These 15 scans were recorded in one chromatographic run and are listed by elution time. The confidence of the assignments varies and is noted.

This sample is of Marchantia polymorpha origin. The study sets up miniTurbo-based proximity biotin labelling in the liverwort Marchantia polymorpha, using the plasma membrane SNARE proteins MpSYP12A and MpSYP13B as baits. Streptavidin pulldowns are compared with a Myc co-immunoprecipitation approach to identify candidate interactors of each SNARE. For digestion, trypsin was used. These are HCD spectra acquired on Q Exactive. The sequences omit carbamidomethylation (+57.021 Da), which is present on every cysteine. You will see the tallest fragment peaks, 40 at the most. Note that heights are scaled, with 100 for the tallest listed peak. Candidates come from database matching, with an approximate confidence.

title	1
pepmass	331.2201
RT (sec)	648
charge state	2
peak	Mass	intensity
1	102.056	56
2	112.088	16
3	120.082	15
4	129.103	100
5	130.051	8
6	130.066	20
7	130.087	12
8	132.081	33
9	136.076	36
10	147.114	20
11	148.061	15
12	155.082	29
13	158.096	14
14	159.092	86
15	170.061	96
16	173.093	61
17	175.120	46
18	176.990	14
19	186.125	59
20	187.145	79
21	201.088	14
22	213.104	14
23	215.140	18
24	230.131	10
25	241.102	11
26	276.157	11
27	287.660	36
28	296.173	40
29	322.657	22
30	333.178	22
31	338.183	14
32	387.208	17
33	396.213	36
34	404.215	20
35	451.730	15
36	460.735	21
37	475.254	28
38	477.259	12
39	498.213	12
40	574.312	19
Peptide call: unidentified

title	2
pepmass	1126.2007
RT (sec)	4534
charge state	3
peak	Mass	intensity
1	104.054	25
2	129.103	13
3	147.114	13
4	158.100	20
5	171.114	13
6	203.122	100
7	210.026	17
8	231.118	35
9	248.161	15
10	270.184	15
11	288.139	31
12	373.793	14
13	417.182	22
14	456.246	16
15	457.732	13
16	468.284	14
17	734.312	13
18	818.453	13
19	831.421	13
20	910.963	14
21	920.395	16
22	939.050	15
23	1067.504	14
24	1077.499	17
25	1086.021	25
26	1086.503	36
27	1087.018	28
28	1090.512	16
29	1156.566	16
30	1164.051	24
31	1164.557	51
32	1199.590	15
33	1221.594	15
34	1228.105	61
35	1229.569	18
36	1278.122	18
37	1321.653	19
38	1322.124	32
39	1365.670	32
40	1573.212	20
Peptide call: MVGESTESVGAGVGGGSSSNKMPTLEEYGTNLTK picked at isotope +2
Assignment confidence: 90%
Next best: none
What each peak is: {"147.114": "y1", "248.161": "y2", "1086.021": "y21(2+)", "1164.051": "y23(2+)", "1199.590": "y24(2+)", "1228.105": "y25(2+)", "231.118": "b2", "288.139": "b3", "417.182": "b4", "734.312": "b7", "920.395": "b9", "129.103": "y1-H2O", "1077.499": "y21-NH3(2+)", "203.122": "a2", "104.054": "immonium M", "1164.557": "y23(2+)+i"}

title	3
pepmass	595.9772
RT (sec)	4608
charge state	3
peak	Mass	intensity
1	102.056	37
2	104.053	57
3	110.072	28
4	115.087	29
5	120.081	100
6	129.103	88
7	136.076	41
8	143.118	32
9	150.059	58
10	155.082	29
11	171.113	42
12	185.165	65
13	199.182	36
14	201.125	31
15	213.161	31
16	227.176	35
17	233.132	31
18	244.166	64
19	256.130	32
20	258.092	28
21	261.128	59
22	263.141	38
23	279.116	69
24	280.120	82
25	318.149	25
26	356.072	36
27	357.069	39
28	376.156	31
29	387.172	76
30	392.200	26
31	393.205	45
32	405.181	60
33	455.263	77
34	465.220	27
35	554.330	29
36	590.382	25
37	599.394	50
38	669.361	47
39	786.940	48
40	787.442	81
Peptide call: KLLLMPCEMDVPNPK picked at isotope +1
Assignment confidence: 90%
Next best: none
What each peak is: {"244.166": "y2", "455.263": "y4", "554.330": "y5", "669.361": "y6", "465.220": "y8(2+)", "599.394": "b5", "129.103": "y1-H2O", "102.056": "immonium E", "104.053": "immonium M"}

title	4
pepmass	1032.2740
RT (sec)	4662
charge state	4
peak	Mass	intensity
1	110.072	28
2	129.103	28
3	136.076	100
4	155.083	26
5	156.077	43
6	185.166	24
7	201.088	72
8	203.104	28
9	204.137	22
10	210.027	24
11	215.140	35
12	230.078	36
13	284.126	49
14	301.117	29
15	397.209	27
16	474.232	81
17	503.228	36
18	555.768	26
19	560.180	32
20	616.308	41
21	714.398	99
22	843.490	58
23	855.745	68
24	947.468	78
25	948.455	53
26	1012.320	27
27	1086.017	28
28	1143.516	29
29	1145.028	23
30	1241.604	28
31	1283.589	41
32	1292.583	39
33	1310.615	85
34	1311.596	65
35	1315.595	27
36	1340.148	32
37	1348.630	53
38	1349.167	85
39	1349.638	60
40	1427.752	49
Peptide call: SDAVSSSLGREEVKADSEVSHDPVTIPGELTSPQTTVIGK picked at isotope +3
Assignment confidence: 60%
Next best: something else (confidence 40%)
What each peak is: {"204.137": "y2", "843.490": "y8", "1427.752": "y14", "714.398": "y14(2+)", "1086.017": "b21(2+)", "1143.516": "b22(2+)", "1241.604": "b24(2+)", "1348.630": "b26(2+)", "129.103": "y1-H2O", "1283.589": "b25-NH3(2+)", "1340.148": "b26-NH3(2+)", "284.126": "internal PGE", "397.209": "internal IPGE", "110.072": "immonium H"}

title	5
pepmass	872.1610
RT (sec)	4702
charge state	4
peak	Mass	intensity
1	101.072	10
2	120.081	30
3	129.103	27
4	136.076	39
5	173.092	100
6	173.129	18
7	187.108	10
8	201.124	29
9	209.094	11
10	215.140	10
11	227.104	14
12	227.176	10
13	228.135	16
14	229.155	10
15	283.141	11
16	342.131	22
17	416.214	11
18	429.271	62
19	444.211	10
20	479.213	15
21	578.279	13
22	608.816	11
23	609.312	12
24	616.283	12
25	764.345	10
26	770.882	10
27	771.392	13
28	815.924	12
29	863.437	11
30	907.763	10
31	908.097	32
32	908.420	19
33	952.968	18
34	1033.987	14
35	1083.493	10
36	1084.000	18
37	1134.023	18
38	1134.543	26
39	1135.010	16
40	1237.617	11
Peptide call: LSYDVGEPEDITTCGTLEYYDKGYDRVTPK picked at isotope +1
Assignment confidence: 60%
Next best: something else (confidence 40%)
What each peak is: {"952.968": "y16(2+)", "1083.493": "y18(2+)", "1134.023": "y19(2+)", "907.763": "y23(3+)", "201.124": "b2", "479.213": "b4", "578.279": "b5", "764.345": "b7", "129.103": "y1-H2O", "173.129": "a2", "342.131": "internal PED", "136.076": "immonium Y", "908.097": "y23(3+)+i", "1084.000": "y18(2+)+i"}

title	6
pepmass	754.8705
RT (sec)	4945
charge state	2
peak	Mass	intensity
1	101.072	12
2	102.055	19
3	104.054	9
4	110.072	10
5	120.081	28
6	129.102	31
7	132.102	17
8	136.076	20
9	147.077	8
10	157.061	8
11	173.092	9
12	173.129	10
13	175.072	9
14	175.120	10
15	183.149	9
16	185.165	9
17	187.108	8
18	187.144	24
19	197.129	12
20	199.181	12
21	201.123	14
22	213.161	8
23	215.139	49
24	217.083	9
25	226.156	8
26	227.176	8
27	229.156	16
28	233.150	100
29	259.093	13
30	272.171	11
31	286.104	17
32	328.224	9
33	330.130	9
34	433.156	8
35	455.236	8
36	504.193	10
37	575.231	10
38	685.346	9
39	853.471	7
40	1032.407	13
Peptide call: SSEEAATESASLLTL
Assignment confidence: 90%
Next best: none
What each peak is: {"132.102": "y1", "233.150": "y2", "175.072": "b2", "433.156": "b4", "504.193": "b5", "575.231": "b6", "215.139": "y2-H2O", "328.224": "y3-H2O", "157.061": "b2-H2O", "286.104": "b3-H2O", "1032.407": "b11-H2O", "147.077": "a2", "173.092": "internal AT", "173.129": "internal SL-CO", "199.181": "internal LL-CO", "201.123": "internal SL", "217.083": "internal SE", "227.176": "internal LL", "259.093": "internal EE", "330.130": "internal EEA", "102.055": "immonium E"}

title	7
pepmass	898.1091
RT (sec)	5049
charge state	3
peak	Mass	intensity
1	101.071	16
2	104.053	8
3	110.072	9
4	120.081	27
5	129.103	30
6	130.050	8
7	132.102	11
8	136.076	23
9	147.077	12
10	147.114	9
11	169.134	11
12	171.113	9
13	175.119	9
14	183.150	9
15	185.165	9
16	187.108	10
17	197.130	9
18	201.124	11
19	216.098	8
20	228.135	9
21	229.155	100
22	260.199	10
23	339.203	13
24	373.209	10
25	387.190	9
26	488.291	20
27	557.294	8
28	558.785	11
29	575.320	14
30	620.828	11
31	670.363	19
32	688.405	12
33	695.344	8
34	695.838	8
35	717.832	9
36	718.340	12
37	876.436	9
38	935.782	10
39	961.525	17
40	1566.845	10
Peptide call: VSDLAASNGEDQGASGTGLSSVISPMLK picked at isotope +1
Assignment confidence: 55%
Next best: VSDLAASN[Deamidated]GEDQGASGTGLSSVISPMLK (confidence 30%)
What each peak is (best match): {"147.114": "y1", "260.199": "y2", "488.291": "y4", "575.320": "y5", "688.405": "y6", "961.525": "y9", "187.108": "b2", "557.294": "b6", "129.103": "y1-H2O", "101.071": "immonium Q", "104.053": "immonium M"}

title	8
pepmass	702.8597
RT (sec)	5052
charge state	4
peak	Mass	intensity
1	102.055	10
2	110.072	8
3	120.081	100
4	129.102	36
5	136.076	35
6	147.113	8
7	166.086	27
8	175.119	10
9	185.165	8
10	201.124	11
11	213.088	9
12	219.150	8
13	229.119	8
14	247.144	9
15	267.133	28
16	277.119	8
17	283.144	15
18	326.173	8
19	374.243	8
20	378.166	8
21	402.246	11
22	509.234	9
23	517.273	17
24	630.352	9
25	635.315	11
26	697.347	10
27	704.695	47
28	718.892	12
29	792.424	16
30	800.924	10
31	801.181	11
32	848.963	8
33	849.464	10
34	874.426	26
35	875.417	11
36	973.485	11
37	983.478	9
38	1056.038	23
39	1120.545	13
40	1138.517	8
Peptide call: SGGPLDAVPDDSLFFVDKSKDVTIER picked at isotope +1
Assignment confidence: 60%
Next best: something else (confidence 40%)
What each peak is: {"175.119": "y1", "718.892": "y12(2+)", "792.424": "y13(2+)", "848.963": "y14(2+)", "1056.038": "y18(2+)", "697.347": "b8", "509.234": "b6-H2O", "326.173": "internal PLD", "102.055": "immonium E", "120.081": "immonium F", "849.464": "y14(2+)+i"}

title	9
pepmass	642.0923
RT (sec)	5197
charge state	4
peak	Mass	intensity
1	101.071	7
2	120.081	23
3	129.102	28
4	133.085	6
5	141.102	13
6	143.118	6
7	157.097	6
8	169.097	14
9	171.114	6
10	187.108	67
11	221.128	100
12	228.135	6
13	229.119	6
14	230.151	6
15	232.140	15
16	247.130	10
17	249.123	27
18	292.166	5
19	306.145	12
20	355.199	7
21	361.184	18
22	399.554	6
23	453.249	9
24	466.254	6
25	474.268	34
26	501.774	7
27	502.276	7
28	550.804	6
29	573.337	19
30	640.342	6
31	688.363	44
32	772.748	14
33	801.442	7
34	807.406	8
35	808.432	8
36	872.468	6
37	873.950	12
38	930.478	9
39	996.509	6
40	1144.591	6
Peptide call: TFGVATKLDLMDKGTNALDVLEGR picked at isotope +1
Assignment confidence: 99%
Next best: none
What each peak is: {"232.140": "y2", "361.184": "y3", "474.268": "y4", "573.337": "y5", "688.363": "y6", "801.442": "y7", "1144.591": "y11", "873.950": "y16(2+)", "930.478": "y17(2+)", "772.748": "y22(3+)", "249.123": "b2", "306.145": "b3", "996.509": "b19(2+)", "807.406": "y15-H2O(2+)", "221.128": "a2", "129.102": "internal GV-CO", "143.118": "internal VA-CO", "157.097": "internal GV", "171.114": "internal VA", "228.135": "internal GVA", "229.119": "internal LD", "230.151": "internal TK", "120.081": "immonium F"}

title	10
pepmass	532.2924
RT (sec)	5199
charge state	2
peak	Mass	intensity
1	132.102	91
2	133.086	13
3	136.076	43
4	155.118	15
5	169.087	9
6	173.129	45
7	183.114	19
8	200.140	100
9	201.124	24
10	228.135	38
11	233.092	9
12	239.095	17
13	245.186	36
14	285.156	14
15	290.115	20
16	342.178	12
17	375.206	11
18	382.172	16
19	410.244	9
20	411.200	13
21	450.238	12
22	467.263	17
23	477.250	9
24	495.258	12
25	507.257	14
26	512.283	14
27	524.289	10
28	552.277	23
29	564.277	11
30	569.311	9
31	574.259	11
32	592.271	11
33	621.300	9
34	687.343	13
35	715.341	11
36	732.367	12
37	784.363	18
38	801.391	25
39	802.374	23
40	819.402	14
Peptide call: NLGGGLGYSLL
Assignment confidence: 99%
Next best: none
What each peak is: {"132.102": "y1", "245.186": "y2", "228.135": "b2", "285.156": "b3", "342.178": "b4", "512.283": "b6", "569.311": "b7", "732.367": "b8", "819.402": "b9", "382.172": "b5-NH3", "495.258": "b6-NH3", "552.277": "b7-NH3", "715.341": "b8-NH3", "801.391": "b9-H2O", "802.374": "b9-NH3", "200.140": "a2", "173.129": "internal SL-CO", "183.114": "internal SL-H2O", "201.124": "internal SL", "136.076": "immonium Y"}

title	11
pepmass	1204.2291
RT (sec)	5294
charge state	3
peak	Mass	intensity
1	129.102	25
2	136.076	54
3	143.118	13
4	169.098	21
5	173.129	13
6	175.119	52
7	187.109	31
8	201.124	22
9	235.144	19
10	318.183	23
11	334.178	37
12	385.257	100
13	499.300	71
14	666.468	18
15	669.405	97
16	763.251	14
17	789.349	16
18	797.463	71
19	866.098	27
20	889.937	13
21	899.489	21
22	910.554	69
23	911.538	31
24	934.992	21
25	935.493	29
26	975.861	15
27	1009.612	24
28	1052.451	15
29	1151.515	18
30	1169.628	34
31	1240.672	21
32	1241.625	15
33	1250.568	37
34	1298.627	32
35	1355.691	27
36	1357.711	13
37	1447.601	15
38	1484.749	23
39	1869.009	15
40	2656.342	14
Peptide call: VTYTDKDNDVVTMGDDQDLEDACVLQGLNPLR picked at isotope +1
Assignment confidence: 90%
Next best: none
What each peak is: {"175.119": "y1", "385.257": "y3", "499.300": "y4", "669.405": "y6", "797.463": "y7", "910.554": "y8", "1009.612": "y9", "1169.628": "y10", "1240.672": "y11", "1355.691": "y12", "1484.749": "y13", "201.124": "b2", "1052.451": "b9", "1151.515": "b10", "1250.568": "b11", "173.129": "a2", "136.076": "immonium Y"}

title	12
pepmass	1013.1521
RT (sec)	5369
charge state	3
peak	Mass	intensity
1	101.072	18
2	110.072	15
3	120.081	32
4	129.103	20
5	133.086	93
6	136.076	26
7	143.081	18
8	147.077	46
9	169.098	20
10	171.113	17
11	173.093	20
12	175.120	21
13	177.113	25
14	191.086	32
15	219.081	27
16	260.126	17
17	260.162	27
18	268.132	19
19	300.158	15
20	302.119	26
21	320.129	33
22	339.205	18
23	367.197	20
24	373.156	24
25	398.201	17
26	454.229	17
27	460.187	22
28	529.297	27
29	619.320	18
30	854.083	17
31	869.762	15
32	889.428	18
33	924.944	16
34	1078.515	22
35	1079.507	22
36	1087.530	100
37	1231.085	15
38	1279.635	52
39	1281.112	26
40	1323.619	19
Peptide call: SMTASPTSVPTQAPHSQSYMDVIAMLER picked at isotope +2
Assignment confidence: 90%
Next best: none
What each peak is: {"175.120": "y1", "619.320": "y5", "1087.530": "y19(2+)", "1231.085": "y22(2+)", "1279.635": "y23(2+)", "219.081": "b2", "320.129": "b3", "1078.515": "y19-H2O(2+)", "302.119": "b3-H2O", "373.156": "b4-H2O", "460.187": "b5-H2O", "889.428": "b18-H2O(2+)", "191.086": "a2", "169.098": "internal AP", "173.093": "internal TA", "260.126": "internal TAS", "101.072": "immonium Q", "110.072": "immonium H", "136.076": "immonium Y"}

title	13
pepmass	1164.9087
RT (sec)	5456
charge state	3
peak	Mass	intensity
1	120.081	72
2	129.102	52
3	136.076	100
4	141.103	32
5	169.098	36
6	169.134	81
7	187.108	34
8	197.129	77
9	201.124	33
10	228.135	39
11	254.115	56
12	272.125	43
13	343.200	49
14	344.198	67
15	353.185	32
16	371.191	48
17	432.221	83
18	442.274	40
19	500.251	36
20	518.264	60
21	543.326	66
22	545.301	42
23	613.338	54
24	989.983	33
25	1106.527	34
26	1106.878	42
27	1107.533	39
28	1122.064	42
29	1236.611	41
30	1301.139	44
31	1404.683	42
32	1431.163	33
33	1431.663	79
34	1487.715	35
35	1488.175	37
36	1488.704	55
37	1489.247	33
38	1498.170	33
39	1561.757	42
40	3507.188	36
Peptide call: SSPVFLTCEDIEQSMLAEAGTNPEKTIPISAR picked at isotope +1
Assignment confidence: 55%
Next best: something else (confidence 45%)
What each peak is: {"543.326": "y5", "613.338": "y11(2+)", "1122.064": "y21(2+)", "1431.163": "y26(2+)", "1487.715": "y27(2+)", "272.125": "b3", "371.191": "b4", "518.264": "b5", "254.115": "b3-H2O", "353.185": "b4-H2O", "500.251": "b5-H2O", "344.198": "internal PVF", "120.081": "immonium F", "1431.663": "y26(2+)+i"}

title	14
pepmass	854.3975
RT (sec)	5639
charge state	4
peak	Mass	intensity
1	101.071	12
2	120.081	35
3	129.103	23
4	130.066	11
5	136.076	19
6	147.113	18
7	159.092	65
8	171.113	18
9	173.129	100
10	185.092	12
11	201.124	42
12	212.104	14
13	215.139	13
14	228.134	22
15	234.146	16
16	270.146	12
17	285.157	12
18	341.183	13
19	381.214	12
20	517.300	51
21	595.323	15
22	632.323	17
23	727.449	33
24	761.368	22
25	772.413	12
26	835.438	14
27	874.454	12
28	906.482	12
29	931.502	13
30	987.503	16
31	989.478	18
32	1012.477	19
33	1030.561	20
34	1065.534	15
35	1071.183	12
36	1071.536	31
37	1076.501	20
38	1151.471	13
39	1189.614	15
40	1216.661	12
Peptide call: FEQEDGMSNLWEETGAPTISLSDLEDPSVSK picked at isotope +3
Assignment confidence: 90%
Next best: none
What each peak is: {"147.113": "y1", "234.146": "y2", "517.300": "y5", "632.323": "y6", "761.368": "y7", "874.454": "y8", "989.478": "y9", "1076.501": "y10", "1151.471": "b10", "129.103": "y1-H2O", "270.146": "internal APT", "101.071": "immonium Q", "120.081": "immonium F", "159.092": "immonium W"}

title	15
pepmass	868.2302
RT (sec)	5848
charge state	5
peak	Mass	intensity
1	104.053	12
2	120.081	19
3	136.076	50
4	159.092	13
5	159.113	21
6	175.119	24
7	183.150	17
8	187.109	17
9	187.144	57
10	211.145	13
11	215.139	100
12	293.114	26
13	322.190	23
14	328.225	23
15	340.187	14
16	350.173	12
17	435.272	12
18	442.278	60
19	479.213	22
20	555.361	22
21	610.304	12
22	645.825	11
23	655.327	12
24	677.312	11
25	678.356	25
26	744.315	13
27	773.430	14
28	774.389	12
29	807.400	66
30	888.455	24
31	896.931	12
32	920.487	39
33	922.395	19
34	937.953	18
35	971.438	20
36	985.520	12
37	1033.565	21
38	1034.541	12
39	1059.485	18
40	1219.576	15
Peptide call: TLLPDANYSVEQHQAM[Oxidation]IGANVSPIESLDYELIENELFR picked at isotope +2
Assignment confidence: 85%
Next best: something else (confidence 15%)
What each peak is: {"175.119": "y1", "322.190": "y2", "435.272": "y3", "678.356": "y5", "807.400": "y6", "920.487": "y7", "1033.565": "y8", "215.139": "b2", "328.225": "b3", "888.455": "b8", "187.144": "a2", "159.113": "internal SV-CO", "183.150": "internal LP-CO", "187.109": "internal SV", "211.145": "internal LP", "293.114": "internal YE", "340.187": "internal PIE", "350.173": "internal YSV", "479.213": "internal YSVE", "655.327": "internal PIESLD", "104.053": "immonium M", "120.081": "immonium F", "136.076": "immonium Y"}